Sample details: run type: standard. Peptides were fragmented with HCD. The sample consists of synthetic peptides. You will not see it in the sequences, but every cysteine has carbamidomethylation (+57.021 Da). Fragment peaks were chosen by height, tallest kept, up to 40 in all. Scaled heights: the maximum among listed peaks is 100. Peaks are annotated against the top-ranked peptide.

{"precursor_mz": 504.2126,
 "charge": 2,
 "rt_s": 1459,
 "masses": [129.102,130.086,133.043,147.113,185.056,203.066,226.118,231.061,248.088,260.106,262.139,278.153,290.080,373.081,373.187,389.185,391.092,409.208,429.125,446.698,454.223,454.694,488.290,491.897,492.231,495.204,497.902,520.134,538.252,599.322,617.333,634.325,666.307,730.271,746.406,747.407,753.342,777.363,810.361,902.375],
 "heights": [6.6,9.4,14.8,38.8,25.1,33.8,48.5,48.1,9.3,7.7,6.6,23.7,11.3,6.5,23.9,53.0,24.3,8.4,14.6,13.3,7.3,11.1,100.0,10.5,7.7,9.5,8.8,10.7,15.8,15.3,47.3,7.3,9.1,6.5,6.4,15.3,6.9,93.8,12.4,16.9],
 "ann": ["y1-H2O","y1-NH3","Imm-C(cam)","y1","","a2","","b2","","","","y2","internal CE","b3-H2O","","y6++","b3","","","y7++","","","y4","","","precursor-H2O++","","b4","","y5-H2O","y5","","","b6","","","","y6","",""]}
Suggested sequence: DDCEPLMK (prob. 0.99)
PTMs: only the fixed ones
Molecular formula: C40H66N10O16S2
Precursor error: +0.7 ppm
Intensity explained: 67%
Backbone bonds with an ion: 6 of 7
Observed mass: 1006.411 Da
Order not fixed by the main ion series: P5-L6